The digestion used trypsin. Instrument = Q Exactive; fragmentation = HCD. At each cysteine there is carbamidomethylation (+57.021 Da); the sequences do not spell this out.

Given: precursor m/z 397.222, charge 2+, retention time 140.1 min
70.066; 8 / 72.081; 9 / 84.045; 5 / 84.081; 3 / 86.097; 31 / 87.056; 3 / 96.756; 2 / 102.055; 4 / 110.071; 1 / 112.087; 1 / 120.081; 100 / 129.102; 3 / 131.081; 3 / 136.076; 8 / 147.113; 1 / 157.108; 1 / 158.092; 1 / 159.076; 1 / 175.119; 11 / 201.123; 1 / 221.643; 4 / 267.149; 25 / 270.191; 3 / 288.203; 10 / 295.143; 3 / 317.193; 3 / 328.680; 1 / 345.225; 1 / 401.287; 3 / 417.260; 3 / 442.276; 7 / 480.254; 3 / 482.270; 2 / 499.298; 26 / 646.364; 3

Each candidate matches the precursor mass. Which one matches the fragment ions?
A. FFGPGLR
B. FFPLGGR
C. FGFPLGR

A; FFGPGLR.

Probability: 99%
Assignments: {"70.066": "Imm-P", "86.097": "Imm-L/I", "112.087": "Imm-R-17", "120.081": "Imm-F", "157.108": "y1-18", "158.092": "y1-17", "175.119": "y1", "221.643": "y4(2+)", "267.149": "a2", "270.191": "y2-18", "288.203": "y2", "295.143": "b2", "345.225": "y3", "442.276": "y4", "482.270": "y5-17", "499.298": "y5", "646.364": "y6"}